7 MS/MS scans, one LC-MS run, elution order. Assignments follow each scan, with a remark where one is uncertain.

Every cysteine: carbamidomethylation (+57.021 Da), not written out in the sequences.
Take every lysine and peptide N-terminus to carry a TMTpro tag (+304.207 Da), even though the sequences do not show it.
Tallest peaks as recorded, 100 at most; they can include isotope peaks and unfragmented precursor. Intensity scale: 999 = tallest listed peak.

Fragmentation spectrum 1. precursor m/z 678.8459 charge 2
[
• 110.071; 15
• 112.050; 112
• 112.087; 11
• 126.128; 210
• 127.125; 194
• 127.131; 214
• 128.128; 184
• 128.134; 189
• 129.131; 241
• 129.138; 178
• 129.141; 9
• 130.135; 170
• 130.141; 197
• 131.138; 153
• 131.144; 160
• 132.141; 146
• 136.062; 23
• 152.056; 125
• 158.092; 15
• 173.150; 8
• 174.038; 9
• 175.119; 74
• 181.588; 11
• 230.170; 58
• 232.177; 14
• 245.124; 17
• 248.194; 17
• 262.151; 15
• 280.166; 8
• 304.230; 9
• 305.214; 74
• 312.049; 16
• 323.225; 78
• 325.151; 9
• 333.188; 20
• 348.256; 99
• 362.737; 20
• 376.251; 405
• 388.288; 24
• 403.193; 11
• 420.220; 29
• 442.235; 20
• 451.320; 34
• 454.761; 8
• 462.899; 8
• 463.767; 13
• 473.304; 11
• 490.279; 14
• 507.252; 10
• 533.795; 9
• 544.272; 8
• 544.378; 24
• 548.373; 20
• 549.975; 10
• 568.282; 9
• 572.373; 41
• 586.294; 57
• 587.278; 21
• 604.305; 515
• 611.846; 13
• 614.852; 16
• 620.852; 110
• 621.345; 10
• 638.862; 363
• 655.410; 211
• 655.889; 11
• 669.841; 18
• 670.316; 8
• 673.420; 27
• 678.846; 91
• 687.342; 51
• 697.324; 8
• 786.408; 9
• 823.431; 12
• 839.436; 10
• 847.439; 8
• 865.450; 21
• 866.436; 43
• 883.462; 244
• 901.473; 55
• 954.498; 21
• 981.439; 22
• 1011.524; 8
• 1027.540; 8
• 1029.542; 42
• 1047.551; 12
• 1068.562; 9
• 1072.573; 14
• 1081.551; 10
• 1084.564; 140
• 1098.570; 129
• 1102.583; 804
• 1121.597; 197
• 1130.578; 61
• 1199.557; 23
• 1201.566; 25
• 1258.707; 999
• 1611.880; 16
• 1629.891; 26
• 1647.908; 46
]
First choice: APVT[+79.9663]PSSASR
Assignment confidence: 0.99
Modified residues: phosphorylation on T4 | Elemental formula: C48[13C]7H95N14[15N]2O21P | Cleavages seen: 9 of 9 | Species: Mus musculus | Order not fixed by the main ion series: none
What each peak is: 112.087 -> immonium R-NH3 | 126.128 -> reporter ion | 127.125 -> reporter ion | 127.131 -> reporter ion | 128.128 -> reporter ion | 128.134 -> reporter ion | 129.131 -> reporter ion | 129.138 -> reporter ion | 129.141 -> reporter ion | 130.135 -> reporter ion | 130.141 -> reporter ion | 131.138 -> reporter ion | 131.144 -> reporter ion | 132.141 -> reporter ion | 158.092 -> y1-NH3+ | 175.119 -> y1+ | 245.124 -> y2-NH3+ | 262.151 -> y2+ | 305.214 -> tag ion | 333.188 -> y3+ | 348.256 -> a1+ | 376.251 -> b1+ | 403.193 -> y4-NH3+ | 420.220 -> y4+ | 442.235 -> y9-H3PO4++ | 473.304 -> b2+ | 507.252 -> y5+ | 544.378 -> a3+ | 572.373 -> b3+ | 586.294 -> y6-H2O+ | 587.278 -> y6-NH3+ | 604.305 -> y6+ | 655.410 -> b4-H3PO4+ | 669.841 -> p-H2O++ | 678.846 -> p++ | 687.342 -> y7-H3PO4+ | 786.408 -> y8-H3PO4+ | 883.462 -> y9-H3PO4+ | 981.439 -> y9+

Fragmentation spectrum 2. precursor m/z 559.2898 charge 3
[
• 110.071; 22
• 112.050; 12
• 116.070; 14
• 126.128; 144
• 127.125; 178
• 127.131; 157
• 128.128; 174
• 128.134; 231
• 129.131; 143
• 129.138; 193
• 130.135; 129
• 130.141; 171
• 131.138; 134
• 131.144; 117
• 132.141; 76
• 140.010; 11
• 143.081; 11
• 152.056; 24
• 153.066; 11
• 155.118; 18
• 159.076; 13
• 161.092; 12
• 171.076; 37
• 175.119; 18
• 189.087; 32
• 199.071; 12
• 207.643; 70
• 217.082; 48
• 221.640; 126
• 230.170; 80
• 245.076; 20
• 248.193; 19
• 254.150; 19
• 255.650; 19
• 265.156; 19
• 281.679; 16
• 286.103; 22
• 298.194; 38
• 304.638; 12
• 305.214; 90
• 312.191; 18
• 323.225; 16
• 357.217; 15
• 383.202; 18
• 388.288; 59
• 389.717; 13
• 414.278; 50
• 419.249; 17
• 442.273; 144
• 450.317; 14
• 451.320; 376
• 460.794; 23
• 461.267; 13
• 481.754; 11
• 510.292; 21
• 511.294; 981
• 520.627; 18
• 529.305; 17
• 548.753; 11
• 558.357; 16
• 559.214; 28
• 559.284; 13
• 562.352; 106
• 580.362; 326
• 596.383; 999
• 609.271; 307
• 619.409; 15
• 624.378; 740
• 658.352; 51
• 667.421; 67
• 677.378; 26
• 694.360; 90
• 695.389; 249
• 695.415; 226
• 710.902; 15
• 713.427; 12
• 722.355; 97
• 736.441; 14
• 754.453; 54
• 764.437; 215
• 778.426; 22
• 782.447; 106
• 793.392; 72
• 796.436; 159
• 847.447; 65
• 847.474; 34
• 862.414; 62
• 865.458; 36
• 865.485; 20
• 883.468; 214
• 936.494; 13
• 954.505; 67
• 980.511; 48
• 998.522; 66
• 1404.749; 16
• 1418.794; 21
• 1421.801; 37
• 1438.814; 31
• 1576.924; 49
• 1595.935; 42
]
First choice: HS[+79.9663]LASTDEK
Assignment confidence: 0.99
Modified residues: phosphorylation on S2 | Elemental formula: C56[13C]14H117N14[15N]4O26P | Cleavages seen: 8 of 8 | Species: Mus musculus | Order not fixed by the main ion series: none
What each peak is: 110.071 -> immonium H | 126.128 -> reporter ion | 127.125 -> reporter ion | 127.131 -> reporter ion | 128.128 -> reporter ion | 128.134 -> reporter ion | 129.131 -> reporter ion | 129.138 -> reporter ion | 130.135 -> reporter ion | 130.141 -> reporter ion | 131.138 -> reporter ion | 131.144 -> reporter ion | 132.141 -> reporter ion | 159.076 -> int. AS | 161.092 -> int. ST-CO | 171.076 -> int. ST-H2O | 189.087 -> int. ST | 199.071 -> int. TD-H2O | 217.082 -> int. TD | 221.640 -> b1++ | 245.076 -> int. DE | 281.679 -> y2-H2O++ | 305.214 -> tag ion | 389.717 -> y4-H2O++ | 414.278 -> a1+ | 442.273 -> b1+ | 451.320 -> y1+ | 511.294 -> b2-H3PO4+ | 548.753 -> b7++ | 562.352 -> y2-H2O+ | 580.362 -> y2+ | 609.271 -> b2+ | 624.378 -> b3-H3PO4+ | 677.378 -> y3-H2O+ | 694.360 -> a3+ | 695.389 -> y3+ | 695.415 -> b4-H3PO4+ | 722.355 -> b3+ | 778.426 -> y4-H2O+ | 782.447 -> b5-H3PO4+ | 793.392 -> b4+ | 796.436 -> y4+ | 862.414 -> b5-H2O+ | 865.458 -> y5-H2O+ | 883.468 -> y5+ | 936.494 -> y6-H2O+ | 954.505 -> y6+ | 998.522 -> b7-H3PO4+

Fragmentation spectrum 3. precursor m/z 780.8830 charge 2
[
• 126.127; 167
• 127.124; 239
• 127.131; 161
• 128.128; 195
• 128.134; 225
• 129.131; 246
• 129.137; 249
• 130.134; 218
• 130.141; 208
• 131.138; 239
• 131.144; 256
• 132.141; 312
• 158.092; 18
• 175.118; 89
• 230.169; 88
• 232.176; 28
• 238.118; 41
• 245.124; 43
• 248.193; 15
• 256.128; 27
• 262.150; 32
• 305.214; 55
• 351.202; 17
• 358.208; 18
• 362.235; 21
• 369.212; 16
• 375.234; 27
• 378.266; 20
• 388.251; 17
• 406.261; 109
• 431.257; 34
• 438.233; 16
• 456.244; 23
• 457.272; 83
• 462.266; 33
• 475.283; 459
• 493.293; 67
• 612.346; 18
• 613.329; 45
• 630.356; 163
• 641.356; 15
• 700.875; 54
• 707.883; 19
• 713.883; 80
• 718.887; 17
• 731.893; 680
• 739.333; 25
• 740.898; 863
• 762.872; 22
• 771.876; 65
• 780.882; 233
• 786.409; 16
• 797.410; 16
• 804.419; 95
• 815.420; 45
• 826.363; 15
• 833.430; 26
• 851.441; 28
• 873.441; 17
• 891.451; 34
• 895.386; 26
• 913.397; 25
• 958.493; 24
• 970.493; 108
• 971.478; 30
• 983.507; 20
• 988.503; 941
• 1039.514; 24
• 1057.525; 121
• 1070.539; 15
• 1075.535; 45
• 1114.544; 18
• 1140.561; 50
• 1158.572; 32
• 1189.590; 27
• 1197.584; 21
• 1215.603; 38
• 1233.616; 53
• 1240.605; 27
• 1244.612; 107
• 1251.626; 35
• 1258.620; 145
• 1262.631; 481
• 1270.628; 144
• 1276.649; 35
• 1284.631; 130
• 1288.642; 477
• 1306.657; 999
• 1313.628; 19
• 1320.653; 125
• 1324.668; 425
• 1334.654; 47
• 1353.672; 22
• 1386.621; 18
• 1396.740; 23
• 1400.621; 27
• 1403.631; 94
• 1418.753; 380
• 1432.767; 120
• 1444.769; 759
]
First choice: TS[+79.9663]PSSSPASLSR
Assignment confidence: 0.99
Modified residues: phosphorylation on S2 | Elemental formula: C55[13C]7H107N16[15N]2O26P | Cleavages seen: 9 of 11 | Species: Mus musculus | Order not fixed by the main ion series: P7-A8
What each peak is: 126.127 -> reporter ion | 127.124 -> reporter ion | 127.131 -> reporter ion | 128.128 -> reporter ion | 128.134 -> reporter ion | 129.131 -> reporter ion | 129.137 -> reporter ion | 130.134 -> reporter ion | 130.141 -> reporter ion | 131.138 -> reporter ion | 131.144 -> reporter ion | 132.141 -> reporter ion | 158.092 -> y1-NH3+ | 175.118 -> y1+ | 238.118 -> int. SPA-H2O | 245.124 -> y2-NH3+ | 256.128 -> int. SPA | 262.150 -> y2+ | 305.214 -> tag ion | 358.208 -> y3-NH3+ | 369.212 -> int. PASL | 375.234 -> y3+ | 378.266 -> a1+ | 406.261 -> b1+ | 456.244 -> int. PASLS | 462.266 -> y4+ | 475.283 -> b2-H3PO4+ | 612.346 -> y6-H2O+ | 613.329 -> y6-NH3+ | 630.356 -> y6+ | 731.893 -> p-H3PO4++ | 739.333 -> b4-H2O+ | 771.876 -> p-H2O++ | 780.882 -> p++ | 786.409 -> y8-H2O+ | 804.419 -> y8+ | 826.363 -> b5-H2O+ | 833.430 -> b6-H3PO4+ | 873.441 -> y9-H2O+ | 891.451 -> y9+ | 913.397 -> b6-H2O+ | 970.493 -> y10-H2O+ | 971.478 -> y10-NH3+ | 988.503 -> y10+ | 1057.525 -> y11-H3PO4+

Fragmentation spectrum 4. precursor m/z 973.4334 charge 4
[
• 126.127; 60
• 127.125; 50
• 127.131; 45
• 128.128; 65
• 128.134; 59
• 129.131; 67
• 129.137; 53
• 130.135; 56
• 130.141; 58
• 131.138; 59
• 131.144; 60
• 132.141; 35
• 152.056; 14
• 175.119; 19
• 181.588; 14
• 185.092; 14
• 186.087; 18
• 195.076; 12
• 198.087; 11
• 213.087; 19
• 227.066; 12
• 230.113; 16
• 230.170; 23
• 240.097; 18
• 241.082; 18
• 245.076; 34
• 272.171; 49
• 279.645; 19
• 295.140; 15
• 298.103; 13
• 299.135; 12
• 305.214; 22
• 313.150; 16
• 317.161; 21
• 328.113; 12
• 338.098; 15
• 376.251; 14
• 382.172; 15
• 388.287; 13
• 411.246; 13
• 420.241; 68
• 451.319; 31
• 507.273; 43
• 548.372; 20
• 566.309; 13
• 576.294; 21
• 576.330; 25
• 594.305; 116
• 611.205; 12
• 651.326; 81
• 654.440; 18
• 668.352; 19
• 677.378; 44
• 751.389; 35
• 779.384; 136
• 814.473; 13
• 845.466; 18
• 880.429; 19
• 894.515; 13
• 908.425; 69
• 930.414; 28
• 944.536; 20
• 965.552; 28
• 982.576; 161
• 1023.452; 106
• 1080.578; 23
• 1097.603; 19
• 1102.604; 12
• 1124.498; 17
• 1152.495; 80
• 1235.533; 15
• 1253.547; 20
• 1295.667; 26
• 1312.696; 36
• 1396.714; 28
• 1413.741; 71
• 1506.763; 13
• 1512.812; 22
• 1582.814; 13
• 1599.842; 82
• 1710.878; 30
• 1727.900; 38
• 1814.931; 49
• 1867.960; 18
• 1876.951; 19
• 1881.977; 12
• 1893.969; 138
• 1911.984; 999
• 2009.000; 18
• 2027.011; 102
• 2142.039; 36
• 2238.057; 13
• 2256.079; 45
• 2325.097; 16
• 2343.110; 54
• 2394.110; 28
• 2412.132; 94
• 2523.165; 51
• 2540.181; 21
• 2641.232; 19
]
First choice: DSSGQEDETQS[+79.9663]SNDDPSQSVTSQDAQEIIRPR
Assignment confidence: 0.70
Alternatives: DSSGQEDETQSS[+79.9663]NDDPSQSVTSQDAQEIIRPR - 0.30
The site of the modification is ambiguous.
Species: Mus musculus
What each peak is under the best match: 126.127 -> reporter ion | 127.125 -> reporter ion | 127.131 -> reporter ion | 128.128 -> reporter ion | 128.134 -> reporter ion | 129.131 -> reporter ion | 129.137 -> reporter ion | 130.135 -> reporter ion | 130.141 -> reporter ion | 131.138 -> reporter ion | 131.144 -> reporter ion | 132.141 -> reporter ion | 175.119 -> y1+ | 185.092 -> int. PS | 186.087 -> int. GQ | 213.087 -> int. DP | 227.066 -> int. ED-H2O | 230.113 -> int. TQ | 245.076 -> int. ED | 272.171 -> y2+ | 295.140 -> int. PSQ-H2O | 305.214 -> tag ion | 313.150 -> int. PSQ | 328.113 -> int. DDP | 411.246 -> y3-NH3+ | 420.241 -> b1+ | 507.273 -> b2+ | 566.309 -> a3+ | 576.294 -> b3-H2O+ | 594.305 -> b3+ | 651.326 -> b4+ | 654.440 -> y5+ | 751.389 -> a5+ | 779.384 -> b5+ | 880.429 -> a6+ | 894.515 -> y7-NH3+ | 908.425 -> b6+ | 965.552 -> y8-NH3+ | 982.576 -> y8+ | 1023.452 -> b7+ | 1080.578 -> y9-NH3+ | 1097.603 -> y9+ | 1124.498 -> a8+ | 1152.495 -> b8+ | 1235.533 -> b9-H2O+ | 1253.547 -> b9+ | 1295.667 -> y11-NH3+ | 1312.696 -> y11+ | 1396.714 -> y12-NH3+ | 1413.741 -> y12+ | 1512.812 -> y13+ | 1582.814 -> y14-NH3+ | 1599.842 -> y14+ | 1710.878 -> y15-NH3+ | 1727.900 -> y15+ | 1814.931 -> y16+ | 1893.969 -> y17-H2O+ | 1911.984 -> y17+ | 2009.000 -> y18-H2O+ | 2027.011 -> y18+ | 2142.039 -> y19+ | 2238.057 -> y20-H2O+ | 2256.079 -> y20+ | 2325.097 -> y21-H2O+ | 2343.110 -> y21+ | 2412.132 -> y22-H3PO4+ | 2540.181 -> y23-H3PO4+ | 2641.232 -> y24-H3PO4+

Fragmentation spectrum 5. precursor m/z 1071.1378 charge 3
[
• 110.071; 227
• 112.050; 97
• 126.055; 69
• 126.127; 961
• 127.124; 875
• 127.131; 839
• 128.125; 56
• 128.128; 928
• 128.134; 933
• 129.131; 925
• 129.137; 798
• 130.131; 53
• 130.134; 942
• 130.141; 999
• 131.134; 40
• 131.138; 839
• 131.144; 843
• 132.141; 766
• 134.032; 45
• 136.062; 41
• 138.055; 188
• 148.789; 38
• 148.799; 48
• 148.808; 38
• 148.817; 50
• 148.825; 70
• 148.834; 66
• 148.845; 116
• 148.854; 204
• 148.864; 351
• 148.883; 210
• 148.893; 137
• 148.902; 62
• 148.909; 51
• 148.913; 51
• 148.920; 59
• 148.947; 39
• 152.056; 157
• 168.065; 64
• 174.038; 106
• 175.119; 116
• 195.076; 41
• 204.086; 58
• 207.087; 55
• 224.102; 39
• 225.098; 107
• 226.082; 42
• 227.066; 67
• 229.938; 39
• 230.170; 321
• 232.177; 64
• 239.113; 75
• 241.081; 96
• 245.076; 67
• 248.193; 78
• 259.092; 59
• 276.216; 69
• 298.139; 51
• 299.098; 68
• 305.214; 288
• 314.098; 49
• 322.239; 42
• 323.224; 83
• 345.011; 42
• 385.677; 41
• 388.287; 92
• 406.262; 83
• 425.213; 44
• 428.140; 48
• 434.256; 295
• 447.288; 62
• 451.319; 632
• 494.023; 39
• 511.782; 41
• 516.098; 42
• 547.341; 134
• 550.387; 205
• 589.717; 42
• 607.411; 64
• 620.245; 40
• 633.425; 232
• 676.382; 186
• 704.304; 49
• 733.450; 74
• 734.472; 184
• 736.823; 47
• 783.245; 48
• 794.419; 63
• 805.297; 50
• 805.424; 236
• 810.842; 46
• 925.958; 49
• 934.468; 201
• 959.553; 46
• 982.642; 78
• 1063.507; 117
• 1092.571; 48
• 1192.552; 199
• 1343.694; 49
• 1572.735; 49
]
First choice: ELEEEEENS[+79.9663]DEDELDSHTM[+15.9949]VK
Assignment confidence: 0.55
Alternatives: ELEEEEENSDEDELDS[+79.9663]HTM[+15.9949]VK - 0.25; ELEEEEENSDEDELDSHT[+79.9663]M[+15.9949]VK - 0.15
The site of the modification is ambiguous.
Species: Mus musculus
What each peak is under the best match: 110.071 -> immonium H | 126.127 -> reporter ion | 127.124 -> reporter ion | 127.131 -> reporter ion | 128.125 -> reporter ion | 128.128 -> reporter ion | 128.134 -> reporter ion | 129.131 -> reporter ion | 129.137 -> reporter ion | 130.131 -> reporter ion | 130.134 -> reporter ion | 130.141 -> reporter ion | 131.134 -> reporter ion | 131.138 -> reporter ion | 131.144 -> reporter ion | 132.141 -> reporter ion | 305.214 -> tag ion | 406.262 -> a1+ | 434.256 -> b1+ | 451.319 -> y1+ | 511.782 -> y6++ | 547.341 -> b2+ | 550.387 -> y2+ | 633.425 -> y3-CH4SO+ | 676.382 -> b3+ | 734.472 -> y4-CH4SO+ | 805.424 -> b4+ | 934.468 -> b5+ | 1063.507 -> b6+ | 1192.552 -> b7+

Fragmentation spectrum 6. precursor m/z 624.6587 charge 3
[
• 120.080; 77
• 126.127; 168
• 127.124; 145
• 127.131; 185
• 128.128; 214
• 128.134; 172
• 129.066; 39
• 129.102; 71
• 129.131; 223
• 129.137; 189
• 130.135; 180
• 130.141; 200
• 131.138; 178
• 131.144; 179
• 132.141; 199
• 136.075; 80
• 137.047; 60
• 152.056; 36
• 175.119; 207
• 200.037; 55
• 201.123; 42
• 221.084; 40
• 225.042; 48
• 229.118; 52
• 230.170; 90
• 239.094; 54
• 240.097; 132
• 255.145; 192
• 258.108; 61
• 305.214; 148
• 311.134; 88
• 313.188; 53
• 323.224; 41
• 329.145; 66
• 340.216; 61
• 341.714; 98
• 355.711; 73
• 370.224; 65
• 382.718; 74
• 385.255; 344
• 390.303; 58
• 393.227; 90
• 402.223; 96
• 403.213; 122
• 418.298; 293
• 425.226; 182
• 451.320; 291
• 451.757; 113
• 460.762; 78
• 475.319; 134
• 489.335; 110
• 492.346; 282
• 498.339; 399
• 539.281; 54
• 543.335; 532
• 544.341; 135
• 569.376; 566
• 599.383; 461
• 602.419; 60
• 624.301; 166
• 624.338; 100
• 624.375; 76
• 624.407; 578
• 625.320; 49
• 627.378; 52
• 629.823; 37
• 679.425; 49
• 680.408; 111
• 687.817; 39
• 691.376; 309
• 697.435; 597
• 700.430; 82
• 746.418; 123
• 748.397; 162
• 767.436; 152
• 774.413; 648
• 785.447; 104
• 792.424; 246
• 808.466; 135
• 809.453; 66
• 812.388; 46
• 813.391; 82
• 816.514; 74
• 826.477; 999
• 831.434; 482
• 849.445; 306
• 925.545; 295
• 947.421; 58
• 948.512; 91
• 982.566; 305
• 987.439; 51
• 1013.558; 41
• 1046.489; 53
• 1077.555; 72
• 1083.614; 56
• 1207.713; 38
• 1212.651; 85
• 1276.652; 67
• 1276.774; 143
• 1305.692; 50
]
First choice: IGS[+79.9663]M[+15.9949]TGVEQALLPR
Assignment confidence: 0.98
Modified residues: phosphorylation on S3 and oxidation on M4 | Elemental formula: C71[13C]7H136N19[15N]2O27PS | Cleavages seen: 11 of 13 | Species: Mus musculus | Order not fixed by the main ion series: S3-M4, L12-P13
What each peak is: 126.127 -> reporter ion | 127.124 -> reporter ion | 127.131 -> reporter ion | 128.128 -> reporter ion | 128.134 -> reporter ion | 129.131 -> reporter ion | 129.137 -> reporter ion | 130.135 -> reporter ion | 130.141 -> reporter ion | 131.138 -> reporter ion | 131.144 -> reporter ion | 132.141 -> reporter ion | 175.119 -> y1+ | 201.123 -> int. VE-CO | 229.118 -> int. VE | 240.097 -> int. EQ-H2O | 255.145 -> y2-NH3+ | 258.108 -> int. EQ | 305.214 -> tag ion | 311.134 -> int. EQA-H2O | 313.188 -> int. QAL | 329.145 -> int. EQA | 385.255 -> y3+ | 390.303 -> a1+ | 418.298 -> b1+ | 475.319 -> b2+ | 498.339 -> y4+ | 569.376 -> y5+ | 680.408 -> y6-NH3+ | 691.376 -> b4-H3PO4+ | 697.435 -> y6+ | 792.424 -> b5-H3PO4+ | 808.466 -> y7-H2O+ | 809.453 -> y7-NH3+ | 826.477 -> y7+ | 849.445 -> b6-H3PO4+ | 925.545 -> y8+ | 947.421 -> b6+ | 948.512 -> b7-H3PO4+ | 982.566 -> y9+ | 1046.489 -> b7+ | 1077.555 -> b8-H3PO4+ | 1083.614 -> y10+ | 1276.652 -> b10-H3PO4+

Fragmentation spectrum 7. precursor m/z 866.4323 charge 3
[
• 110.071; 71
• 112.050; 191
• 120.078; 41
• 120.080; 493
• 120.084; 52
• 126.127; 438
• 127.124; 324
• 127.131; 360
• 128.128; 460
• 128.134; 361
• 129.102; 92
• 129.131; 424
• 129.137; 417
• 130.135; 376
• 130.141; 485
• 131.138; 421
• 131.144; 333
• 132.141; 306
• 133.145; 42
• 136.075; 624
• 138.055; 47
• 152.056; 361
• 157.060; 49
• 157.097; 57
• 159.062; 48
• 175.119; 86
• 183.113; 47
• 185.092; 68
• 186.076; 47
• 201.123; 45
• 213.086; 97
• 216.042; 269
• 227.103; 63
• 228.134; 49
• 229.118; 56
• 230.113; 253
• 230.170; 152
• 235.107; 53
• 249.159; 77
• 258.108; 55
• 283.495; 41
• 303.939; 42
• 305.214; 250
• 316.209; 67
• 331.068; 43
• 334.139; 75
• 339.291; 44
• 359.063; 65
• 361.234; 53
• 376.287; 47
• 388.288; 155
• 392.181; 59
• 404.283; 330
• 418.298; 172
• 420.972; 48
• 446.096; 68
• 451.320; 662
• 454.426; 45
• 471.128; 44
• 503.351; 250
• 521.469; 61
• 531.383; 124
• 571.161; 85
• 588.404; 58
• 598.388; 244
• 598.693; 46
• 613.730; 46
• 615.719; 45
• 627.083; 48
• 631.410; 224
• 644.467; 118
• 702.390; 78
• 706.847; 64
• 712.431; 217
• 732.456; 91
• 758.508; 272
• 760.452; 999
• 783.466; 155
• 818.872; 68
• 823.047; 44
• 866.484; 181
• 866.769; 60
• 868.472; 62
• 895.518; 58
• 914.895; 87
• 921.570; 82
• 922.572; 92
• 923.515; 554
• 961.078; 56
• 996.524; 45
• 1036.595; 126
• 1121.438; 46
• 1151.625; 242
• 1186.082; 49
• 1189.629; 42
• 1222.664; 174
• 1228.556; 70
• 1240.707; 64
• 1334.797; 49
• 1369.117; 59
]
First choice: VVQEYIDAFSDY[+79.9663]ANFK
Assignment confidence: 0.65
Alternatives: VVQEYIDAFS[+79.9663]DYANFK - 0.35
The site of the modification is ambiguous.
Species: Mus musculus
What each peak is under the best match: 120.080 -> immonium F | 126.127 -> reporter ion | 127.124 -> reporter ion | 127.131 -> reporter ion | 128.128 -> reporter ion | 128.134 -> reporter ion | 129.131 -> reporter ion | 129.137 -> reporter ion | 130.135 -> reporter ion | 130.141 -> reporter ion | 131.138 -> reporter ion | 131.144 -> reporter ion | 132.141 -> reporter ion | 133.145 -> reporter ion | 136.075 -> immonium Y | 201.123 -> int. ID-CO | 216.042 -> immonium Y(ph) | 228.134 -> int. VQ | 229.118 -> int. ID | 230.113 -> int. QE-CO | 235.107 -> int. FS | 258.108 -> int. QE | 305.214 -> tag ion | 331.068 -> int. DY[+79.9663]-CO | 334.139 -> int. DAF | 359.063 -> int. DY[+79.9663] | 376.287 -> a1+ | 392.181 -> int. YID | 404.283 -> b1+ | 446.096 -> int. SDY[+79.9663] | 451.320 -> y1+ | 503.351 -> b2+ | 598.388 -> y2+ | 631.410 -> b3+ | 712.431 -> y3+ | 732.456 -> a4+ | 760.452 -> b4+ | 783.466 -> y4+ | 895.518 -> a5+ | 923.515 -> b5+ | 1036.595 -> b6+ | 1151.625 -> b7+ | 1222.664 -> b8+ | 1228.556 -> y7+

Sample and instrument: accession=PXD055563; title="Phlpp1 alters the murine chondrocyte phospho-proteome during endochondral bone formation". The sample was obtained from Mus musculus. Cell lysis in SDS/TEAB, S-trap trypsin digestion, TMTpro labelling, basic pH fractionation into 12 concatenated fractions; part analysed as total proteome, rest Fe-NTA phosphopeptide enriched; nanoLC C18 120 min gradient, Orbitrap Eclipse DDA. The sample: material: chondrocytes; extract: phosphopeptide enriched (Fe-NTA); fraction: 02. The sample was digested using trypsin.